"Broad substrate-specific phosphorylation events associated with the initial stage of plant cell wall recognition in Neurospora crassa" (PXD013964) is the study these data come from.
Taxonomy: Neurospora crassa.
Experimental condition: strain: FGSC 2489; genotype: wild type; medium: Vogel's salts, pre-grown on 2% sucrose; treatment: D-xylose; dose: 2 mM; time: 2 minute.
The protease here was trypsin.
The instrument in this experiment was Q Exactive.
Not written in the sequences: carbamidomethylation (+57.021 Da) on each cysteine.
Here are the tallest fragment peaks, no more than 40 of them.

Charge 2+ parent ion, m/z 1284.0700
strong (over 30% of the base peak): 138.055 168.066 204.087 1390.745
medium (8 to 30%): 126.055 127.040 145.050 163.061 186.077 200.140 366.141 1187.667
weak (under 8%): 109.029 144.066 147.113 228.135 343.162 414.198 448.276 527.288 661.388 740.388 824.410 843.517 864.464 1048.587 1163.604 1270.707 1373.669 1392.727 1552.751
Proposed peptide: NIDAIN(HexNAc2Hex6)VTSIK picked at isotope +1 (0.90)
Modified residues: an N-glycan of composition HexNAc2Hex6 on N6 | Formula: C103H176N16O58 | Calculated monoisotopic mass: 2565.1314 Da | Matched intensity: 77% | Bond coverage: 6 of 10 | From protein: Clock-controlled gene-15 (ccg-15, Q1K6S6) | Organism: Neurospora crassa | Neutral mass: 2566.125 Da (M+1 peak)
Assigned peaks:
- HexNAc, 204.087
- HexNAc fragment, 138.055
- HexNAc-2H2O, 168.066
- Y1+, 1390.745
- HexNAc-H2O, 186.077
- Y0+, 1187.667
- HexHexNAc, 366.141
- a2+, 200.140
- b4+, 414.198
- y4+, 448.276
- b7+, 740.388
- HexNAc fragment, 144.066
- b2+, 228.135
- y6+, 661.388
- b8-NH3+, 824.410
- b3+, 343.162
- y1+, 147.113
- b5+, 527.288